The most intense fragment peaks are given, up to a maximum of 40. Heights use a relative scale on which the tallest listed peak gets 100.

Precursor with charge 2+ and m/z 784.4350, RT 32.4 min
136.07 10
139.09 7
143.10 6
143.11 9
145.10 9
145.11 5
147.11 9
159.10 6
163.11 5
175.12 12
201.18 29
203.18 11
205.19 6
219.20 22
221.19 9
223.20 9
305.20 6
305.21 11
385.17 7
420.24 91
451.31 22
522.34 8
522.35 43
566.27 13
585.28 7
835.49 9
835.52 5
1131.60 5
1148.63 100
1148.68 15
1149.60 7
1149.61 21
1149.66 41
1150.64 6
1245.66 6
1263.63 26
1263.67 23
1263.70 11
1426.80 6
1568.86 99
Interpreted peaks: {"imm Y": 136.07, "y1+": 175.12, "tag ion": 305.21, "internal PSEA": 385.17, "b1+": 420.24, "internal PSEAIS": 585.28, "y7+": 835.52, "y10-NH3+": 1131.60, "y10+": 1148.63}
Interpretation: [+304.2054]-DPSEAISILYR
Confidence: 90%
PTMs: an iTRAQ 8-plex tag on the N-terminus
Explained intensity: 33%
Cleavages seen: 3 of 10
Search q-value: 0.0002
Stretches of unproven order: P2-E4, A5-Y10

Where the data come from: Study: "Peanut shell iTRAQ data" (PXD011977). The sample originates from Arachis hypogaea. The sample: run type: fraction series; material: shell; extract: high-pH reversed-phase peptide fraction; itraq channels: mixed treatment conditions. Proteins were cut into peptides with trypsin. MS/MS acquired on TripleTOF 5600.